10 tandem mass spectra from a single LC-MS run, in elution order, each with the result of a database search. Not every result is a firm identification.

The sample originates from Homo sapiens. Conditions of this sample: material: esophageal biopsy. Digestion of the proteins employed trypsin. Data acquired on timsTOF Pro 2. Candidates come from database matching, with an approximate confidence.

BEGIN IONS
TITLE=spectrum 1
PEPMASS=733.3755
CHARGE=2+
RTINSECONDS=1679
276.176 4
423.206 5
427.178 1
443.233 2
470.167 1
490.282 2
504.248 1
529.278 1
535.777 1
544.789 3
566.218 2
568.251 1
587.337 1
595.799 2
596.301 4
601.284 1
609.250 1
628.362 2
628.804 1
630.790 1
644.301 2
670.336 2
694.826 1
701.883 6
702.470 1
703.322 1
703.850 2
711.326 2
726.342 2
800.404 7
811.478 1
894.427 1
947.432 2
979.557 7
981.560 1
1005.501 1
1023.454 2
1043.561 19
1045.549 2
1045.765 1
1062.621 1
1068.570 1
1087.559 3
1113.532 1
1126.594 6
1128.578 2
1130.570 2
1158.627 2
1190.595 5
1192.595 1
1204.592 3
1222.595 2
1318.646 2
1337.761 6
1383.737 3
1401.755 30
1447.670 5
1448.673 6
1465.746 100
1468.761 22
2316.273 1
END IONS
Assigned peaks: y(9) = 1043.56 | y(10) = 1190.60 | y(10)++ = 595.80 | b(2) = 276.18 | b(3) = 423.21 | b(8) = 1023.45 | b(10) = 1222.60 | y(9)-CH4SO = 979.56 | y(10)-CH4SO = 1126.59 | b(9)-CH4SO = 1087.56 | b(10)-H2O = 1204.59 | p = 1465.75
Top hit: FKM[Oxidation]PEM[Oxidation]NIKAPK
How sure: fairly confident

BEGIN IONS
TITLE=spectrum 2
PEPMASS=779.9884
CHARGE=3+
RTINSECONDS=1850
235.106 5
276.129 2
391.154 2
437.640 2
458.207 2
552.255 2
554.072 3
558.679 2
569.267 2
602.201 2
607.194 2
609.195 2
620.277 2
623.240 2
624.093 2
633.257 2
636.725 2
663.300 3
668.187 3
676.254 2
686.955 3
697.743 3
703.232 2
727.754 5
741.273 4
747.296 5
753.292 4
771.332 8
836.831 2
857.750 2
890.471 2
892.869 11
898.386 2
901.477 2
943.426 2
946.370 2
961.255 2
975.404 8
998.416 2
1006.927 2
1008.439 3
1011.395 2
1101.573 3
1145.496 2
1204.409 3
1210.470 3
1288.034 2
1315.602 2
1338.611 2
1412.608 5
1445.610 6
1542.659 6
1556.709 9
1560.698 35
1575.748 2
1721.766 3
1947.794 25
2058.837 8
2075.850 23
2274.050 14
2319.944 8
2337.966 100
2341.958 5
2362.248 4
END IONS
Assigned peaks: y(8) = 1008.44 | y(11) = 1412.61 | y(12)++ = 771.33 | y(14)++ = 892.87 | y(15) = 1947.79 | y(16) = 2075.85 | b(3) = 391.15 | y(16)-NH3 = 2058.84 | a(2) = 235.11
Top hit: DFQYNEEEM[Oxidation]KADKEEM[Oxidation]NR
How sure: fairly confident

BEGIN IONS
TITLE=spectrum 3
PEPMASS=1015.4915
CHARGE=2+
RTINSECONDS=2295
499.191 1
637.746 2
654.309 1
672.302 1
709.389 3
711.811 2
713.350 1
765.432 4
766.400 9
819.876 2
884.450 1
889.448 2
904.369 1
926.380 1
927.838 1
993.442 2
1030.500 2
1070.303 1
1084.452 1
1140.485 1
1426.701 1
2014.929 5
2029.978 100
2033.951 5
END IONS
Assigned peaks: y(7) = 709.39 | y(8) = 766.40 | b(7)-H2O = 654.31 | p = 2029.98
Top hit: VPASETSPGPPPM[Oxidation]GPPPPSSK
How sure: tentative

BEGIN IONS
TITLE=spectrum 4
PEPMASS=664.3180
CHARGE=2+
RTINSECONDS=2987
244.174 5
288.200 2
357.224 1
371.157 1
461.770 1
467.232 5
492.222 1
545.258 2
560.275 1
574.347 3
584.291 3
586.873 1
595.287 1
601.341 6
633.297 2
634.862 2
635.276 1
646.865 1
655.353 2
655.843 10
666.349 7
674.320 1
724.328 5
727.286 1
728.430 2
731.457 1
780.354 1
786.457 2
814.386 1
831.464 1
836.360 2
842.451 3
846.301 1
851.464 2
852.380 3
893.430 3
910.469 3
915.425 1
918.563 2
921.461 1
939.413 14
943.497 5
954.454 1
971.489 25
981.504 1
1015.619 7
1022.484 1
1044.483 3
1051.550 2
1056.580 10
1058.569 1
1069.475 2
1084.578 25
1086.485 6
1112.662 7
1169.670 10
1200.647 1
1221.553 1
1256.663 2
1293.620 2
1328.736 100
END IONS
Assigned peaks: y(3) = 467.23 | y(4) = 595.29 | y(5) = 724.33 | y(6) = 852.38 | y(7) = 939.41 | y(8) = 1086.49 | y(8)-NH3 = 1069.48
Top hit: AGLFSQEQYER
How sure: fairly confident

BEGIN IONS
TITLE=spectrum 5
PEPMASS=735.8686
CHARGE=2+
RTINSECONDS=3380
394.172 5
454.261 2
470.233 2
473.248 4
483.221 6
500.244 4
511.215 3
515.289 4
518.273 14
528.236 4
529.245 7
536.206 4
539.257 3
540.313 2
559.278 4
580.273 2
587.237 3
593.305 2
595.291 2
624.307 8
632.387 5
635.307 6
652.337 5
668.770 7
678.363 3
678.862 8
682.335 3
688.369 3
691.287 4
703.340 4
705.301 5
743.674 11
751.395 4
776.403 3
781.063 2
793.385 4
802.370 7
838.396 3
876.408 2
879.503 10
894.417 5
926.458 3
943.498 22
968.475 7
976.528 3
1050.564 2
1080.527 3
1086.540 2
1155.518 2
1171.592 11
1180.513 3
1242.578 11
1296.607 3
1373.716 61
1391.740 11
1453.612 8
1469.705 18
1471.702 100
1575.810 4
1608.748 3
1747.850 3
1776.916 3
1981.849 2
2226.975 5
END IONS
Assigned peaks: y(4) = 518.27 | y(6) = 688.37 | y(9) = 943.50 | y(12) = 1171.59 | b(6) = 528.24 | b(14) = 1296.61 | y(9)-CH4SO = 879.50 | y(9)-NH3 = 926.46 | y(11)-CH4SO = 1050.56 | b(6)-NH3 = 511.22 | b(13)-NH3 = 1180.51 | a(6) = 500.24
Top hit: LDAGGNPASGLPM[Oxidation]VR
How sure: fairly confident

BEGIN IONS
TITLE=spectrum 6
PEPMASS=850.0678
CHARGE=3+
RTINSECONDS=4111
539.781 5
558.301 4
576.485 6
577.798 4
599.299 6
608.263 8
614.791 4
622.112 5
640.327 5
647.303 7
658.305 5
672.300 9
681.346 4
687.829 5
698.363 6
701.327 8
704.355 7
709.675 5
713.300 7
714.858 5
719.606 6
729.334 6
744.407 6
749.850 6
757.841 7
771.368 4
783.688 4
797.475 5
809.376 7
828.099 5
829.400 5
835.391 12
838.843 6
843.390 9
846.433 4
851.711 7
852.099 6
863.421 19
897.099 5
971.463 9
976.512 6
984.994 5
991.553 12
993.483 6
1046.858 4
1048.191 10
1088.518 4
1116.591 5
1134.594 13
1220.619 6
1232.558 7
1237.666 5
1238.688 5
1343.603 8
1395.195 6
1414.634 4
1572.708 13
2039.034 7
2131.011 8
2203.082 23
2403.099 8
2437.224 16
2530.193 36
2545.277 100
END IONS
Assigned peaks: y(7) = 863.42 | y(8) = 976.51 | y(10) = 1134.59 | b(6) = 729.33 | b(8) = 971.46 | b(10)++ = 608.26 | b(11) = 1343.60 | b(11)++ = 672.30 | b(12) = 1414.63 | b(14) = 1572.71 | b(15)++ = 843.39 | y(10)-H2O = 1116.59
Top hit: VKDQEEELDEQAGTIQM[Oxidation]LEQAK
How sure: fairly confident

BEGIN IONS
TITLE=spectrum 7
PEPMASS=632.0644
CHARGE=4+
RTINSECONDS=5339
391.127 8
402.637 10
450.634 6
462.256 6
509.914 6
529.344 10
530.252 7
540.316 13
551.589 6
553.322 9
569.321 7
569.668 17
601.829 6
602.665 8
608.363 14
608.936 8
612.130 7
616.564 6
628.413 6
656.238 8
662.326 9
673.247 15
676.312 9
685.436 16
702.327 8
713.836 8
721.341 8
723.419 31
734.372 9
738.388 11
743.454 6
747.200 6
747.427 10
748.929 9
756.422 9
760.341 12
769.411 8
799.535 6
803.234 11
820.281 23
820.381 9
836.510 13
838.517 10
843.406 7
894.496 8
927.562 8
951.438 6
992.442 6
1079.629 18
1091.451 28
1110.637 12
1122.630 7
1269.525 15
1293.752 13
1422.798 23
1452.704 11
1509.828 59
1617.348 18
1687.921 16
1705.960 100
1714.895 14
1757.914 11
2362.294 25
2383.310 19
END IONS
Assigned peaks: y(4) = 553.32 | y(6) = 723.42 | y(7) = 836.51 | y(9) = 1079.63 | y(9)++ = 540.32 | y(11) = 1293.75 | y(12) = 1422.80 | y(13) = 1509.83 | y(15) = 1705.96 | y(15)+++ = 569.32 | b(3) = 391.13 | b(6) = 673.25 | b(7) = 820.28 | y(15)-H2O = 1687.92 | b(6)-NH3 = 656.24
Top hit: QDM[Oxidation]PNAM[Oxidation]PVSELTDKLGLQHLR
How sure: fairly confident

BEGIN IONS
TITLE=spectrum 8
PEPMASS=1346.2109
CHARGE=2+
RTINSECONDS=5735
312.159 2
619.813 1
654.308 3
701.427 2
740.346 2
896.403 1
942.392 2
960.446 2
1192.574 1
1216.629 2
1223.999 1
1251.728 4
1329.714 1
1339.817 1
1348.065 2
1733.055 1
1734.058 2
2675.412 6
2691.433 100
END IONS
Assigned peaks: y(7) = 701.43 | y(13) = 1251.73 | b(6)-NH3 = 654.31 | b(7)-H2O = 740.35 | p = 2691.43
Top hit: QETAQISSNPPTSVPTAPALSSVIAPK
How sure: tentative

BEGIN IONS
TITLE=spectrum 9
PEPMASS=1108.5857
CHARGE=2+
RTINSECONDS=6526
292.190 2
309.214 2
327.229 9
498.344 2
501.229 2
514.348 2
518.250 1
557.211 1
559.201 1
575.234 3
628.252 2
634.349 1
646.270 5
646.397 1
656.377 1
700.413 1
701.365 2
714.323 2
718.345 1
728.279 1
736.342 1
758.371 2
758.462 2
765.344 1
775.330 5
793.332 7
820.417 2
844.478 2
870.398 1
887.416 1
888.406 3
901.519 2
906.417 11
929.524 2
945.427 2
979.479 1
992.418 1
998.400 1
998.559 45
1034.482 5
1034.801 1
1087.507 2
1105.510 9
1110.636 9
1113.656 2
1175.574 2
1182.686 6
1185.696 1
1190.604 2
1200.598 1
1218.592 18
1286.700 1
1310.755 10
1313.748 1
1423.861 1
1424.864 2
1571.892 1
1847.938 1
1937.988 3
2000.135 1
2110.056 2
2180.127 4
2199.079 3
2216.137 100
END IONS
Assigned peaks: y(4) = 498.34 | y(8) = 844.48 | y(9) = 901.52 | y(10) = 998.56 | y(12) = 1182.69 | y(13) = 1310.76 | b(6) = 575.23 | b(7) = 646.27 | b(8) = 793.33 | b(9) = 906.42 | b(10) = 1034.48 | b(11) = 1105.51 | b(12) = 1218.59 | b(6)-H2O = 557.21 | b(7)-H2O = 628.25 | b(8)-H2O = 775.33 | b(9)-H2O = 888.41 | b(11)-H2O = 1087.51 | b(12)-H2O = 1200.60 | a(8) = 765.34 | a(12) = 1190.60 | internal PGSGTT = 501.23
Top hit: STAEGEAFIQALPGSGTTPLLR
How sure: fairly confident

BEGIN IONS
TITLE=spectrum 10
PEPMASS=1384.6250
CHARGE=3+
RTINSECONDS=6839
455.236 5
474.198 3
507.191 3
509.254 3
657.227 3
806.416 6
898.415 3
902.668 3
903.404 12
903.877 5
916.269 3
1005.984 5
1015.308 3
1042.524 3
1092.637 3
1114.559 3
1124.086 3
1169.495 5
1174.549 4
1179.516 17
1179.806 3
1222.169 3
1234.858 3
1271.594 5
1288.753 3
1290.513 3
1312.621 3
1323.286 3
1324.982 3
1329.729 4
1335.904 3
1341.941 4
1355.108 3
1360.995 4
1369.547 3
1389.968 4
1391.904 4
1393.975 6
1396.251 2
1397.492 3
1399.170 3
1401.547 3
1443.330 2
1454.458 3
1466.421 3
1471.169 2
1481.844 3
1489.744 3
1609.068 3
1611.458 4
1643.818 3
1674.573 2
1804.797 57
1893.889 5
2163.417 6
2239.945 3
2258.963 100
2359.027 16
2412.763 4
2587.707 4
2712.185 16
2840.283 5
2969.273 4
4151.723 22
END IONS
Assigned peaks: y(20) = 2258.96 | y(21)++ = 1179.52 | y(27) = 2969.27 | b(13) = 1312.62 | b(19) = 1893.89
Top hit: LGLGIDEDEVAAEEPNAAVPDEIPPLEGDEDASRM[Oxidation]EEVD
How sure: tentative